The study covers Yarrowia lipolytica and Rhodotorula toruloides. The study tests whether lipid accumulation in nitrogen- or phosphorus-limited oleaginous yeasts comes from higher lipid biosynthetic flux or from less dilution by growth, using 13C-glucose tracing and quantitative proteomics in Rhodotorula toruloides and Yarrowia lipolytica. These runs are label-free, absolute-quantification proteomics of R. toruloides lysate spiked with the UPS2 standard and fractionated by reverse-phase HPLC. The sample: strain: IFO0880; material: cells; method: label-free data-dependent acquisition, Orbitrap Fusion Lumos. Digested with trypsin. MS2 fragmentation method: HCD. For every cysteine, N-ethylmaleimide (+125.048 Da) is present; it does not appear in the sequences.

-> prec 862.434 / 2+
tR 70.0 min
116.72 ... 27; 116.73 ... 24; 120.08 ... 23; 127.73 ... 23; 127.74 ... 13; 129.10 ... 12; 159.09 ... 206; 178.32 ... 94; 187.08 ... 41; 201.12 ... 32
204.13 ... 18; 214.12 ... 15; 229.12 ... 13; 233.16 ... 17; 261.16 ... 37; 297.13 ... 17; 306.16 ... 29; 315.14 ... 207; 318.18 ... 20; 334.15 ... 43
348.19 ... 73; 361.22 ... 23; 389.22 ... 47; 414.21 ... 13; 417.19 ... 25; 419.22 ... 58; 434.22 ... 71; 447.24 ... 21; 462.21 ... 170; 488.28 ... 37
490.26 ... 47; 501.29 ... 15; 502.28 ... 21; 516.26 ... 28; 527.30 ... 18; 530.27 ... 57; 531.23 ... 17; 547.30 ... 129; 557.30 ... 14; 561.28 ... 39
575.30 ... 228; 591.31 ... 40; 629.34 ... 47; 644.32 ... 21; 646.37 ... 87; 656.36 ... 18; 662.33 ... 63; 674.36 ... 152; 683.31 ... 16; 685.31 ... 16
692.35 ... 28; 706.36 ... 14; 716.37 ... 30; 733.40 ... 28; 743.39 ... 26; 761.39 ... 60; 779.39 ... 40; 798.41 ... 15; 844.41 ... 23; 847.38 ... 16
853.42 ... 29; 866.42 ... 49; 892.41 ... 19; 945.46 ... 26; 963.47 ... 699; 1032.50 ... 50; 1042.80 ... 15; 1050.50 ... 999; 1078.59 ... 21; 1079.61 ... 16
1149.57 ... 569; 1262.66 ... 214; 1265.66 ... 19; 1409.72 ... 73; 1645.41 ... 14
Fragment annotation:
immonium F	120.08
y1-H2O	129.10
immonium W	159.09
y2	204.13
internal-FL-CO	233.16
internal-FL	261.16
b3-H2O	297.13
internal-WF-CO	306.16
b3	315.14
internal-WF	334.15
y4	348.19
y5	419.22
a4	434.22
internal-WFL	447.24
b4	462.21
y6	490.26
a5	547.30
b5	575.30
y7	591.31
a6	646.37
b6-H2O	656.36
b6	674.36
y8	692.35
a7	733.40
b7-H2O	743.39
b7	761.39
y9	779.39
p-H2O²⁺	853.42
y10	866.42
y11-H2O	945.46
y11	963.47
b10	1032.50
y12	1050.50
y13	1149.57
y14	1262.66
y15	1409.72
Shortlist:
1) GAWFLVSPSSTTAAGSGK (confidence 99%)
Chemical formula: C77H118N20O25; Theoretical neutral mass: 1722.8577 Da; Intensity explained: 82%; Bonds covered: 13 of 17; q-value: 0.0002; Observed mass: 1722.853 Da